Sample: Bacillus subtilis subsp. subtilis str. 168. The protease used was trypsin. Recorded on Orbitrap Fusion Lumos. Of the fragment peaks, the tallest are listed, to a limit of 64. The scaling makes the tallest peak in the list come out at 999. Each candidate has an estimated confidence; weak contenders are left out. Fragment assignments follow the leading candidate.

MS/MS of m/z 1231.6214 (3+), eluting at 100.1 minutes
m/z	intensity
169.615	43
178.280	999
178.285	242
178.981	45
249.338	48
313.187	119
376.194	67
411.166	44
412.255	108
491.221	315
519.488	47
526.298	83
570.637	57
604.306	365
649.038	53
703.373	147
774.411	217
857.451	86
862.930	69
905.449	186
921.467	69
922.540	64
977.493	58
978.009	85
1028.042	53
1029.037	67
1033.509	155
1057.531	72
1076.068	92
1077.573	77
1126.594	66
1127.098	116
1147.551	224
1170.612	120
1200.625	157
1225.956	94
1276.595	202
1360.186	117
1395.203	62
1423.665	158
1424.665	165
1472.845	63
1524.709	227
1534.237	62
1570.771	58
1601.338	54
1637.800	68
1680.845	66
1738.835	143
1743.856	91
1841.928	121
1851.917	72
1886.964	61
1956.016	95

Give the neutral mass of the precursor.
Applying (m/z − 1.00728) × 3 yields 3691.842 Da.

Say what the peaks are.
y3 +NSR 376.194 | y4 +D 491.221 | y5 +I 604.306 | y6 +V 703.373 | y7 +A 774.411 | y8 +M 905.449 | y10 +GA 1033.509 | y11 +N 1147.551 | y12 +E 1276.595 | y13 +F 1423.665 | y14 +T 1524.709 | y15 +L 1637.800 | y16 +T 1738.835 | y17 +I 1851.917 | b4 313.187 | b5 +V 412.255 | b6 +N 526.298 | b9 +PSF 857.451 | b11 +AE 1057.531 | b12 +L 1170.612 | b16 1570.771 | b19 +TAV 1841.928 | p-NH3+++ 1225.956 | y13 isotope 1424.665

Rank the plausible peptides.
GAALVNPSFAELGDIDTAVITLTFENGAMAVIDNSR
Confidence: very high, 99%

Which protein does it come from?
Uncharacterized oxidoreductase YrbE (yrbE, O05389), residues 198 to 233.

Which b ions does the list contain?
b4, b5, b6, b9, b11, b12, b16 and b19.